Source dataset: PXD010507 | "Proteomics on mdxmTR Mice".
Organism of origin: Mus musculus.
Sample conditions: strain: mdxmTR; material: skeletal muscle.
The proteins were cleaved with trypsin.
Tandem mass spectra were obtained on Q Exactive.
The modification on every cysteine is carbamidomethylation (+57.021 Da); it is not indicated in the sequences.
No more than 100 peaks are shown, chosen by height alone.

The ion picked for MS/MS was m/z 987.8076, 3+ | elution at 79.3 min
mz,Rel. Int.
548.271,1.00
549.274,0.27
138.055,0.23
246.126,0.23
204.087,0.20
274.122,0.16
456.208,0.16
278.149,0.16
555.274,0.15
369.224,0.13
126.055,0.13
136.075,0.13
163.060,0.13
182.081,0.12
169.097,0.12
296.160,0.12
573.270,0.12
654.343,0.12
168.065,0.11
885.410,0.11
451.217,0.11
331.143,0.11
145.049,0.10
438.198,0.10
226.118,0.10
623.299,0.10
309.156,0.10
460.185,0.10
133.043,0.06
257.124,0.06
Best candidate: CLGELICTLNAANVPAGTEVVCAPPTAY [90%]
PTMs: only the fixed ones; Molecular formula: C127H205N33O42S3; Cleavages seen: 7 of 27; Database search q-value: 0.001; Stretches of unproven order: C1-L2, I6-A23, P25-A27
Fragment ions:
133.04 → a1
136.08 → Imm-Y
169.10 → internal-PA
182.08 → y1
226.12 → internal-PAG
246.13 → a2
257.12 → internal-NAA
274.12 → b2
278.15 → internal-PPT-H2O
296.16 → internal-PPT
331.14 → b3
451.22 → y4
456.21 → internal-PAGTE
460.19 → b4
548.27 → y5
549.27 → y5 iso1
555.27 → internal-PAGTEV
573.27 → b5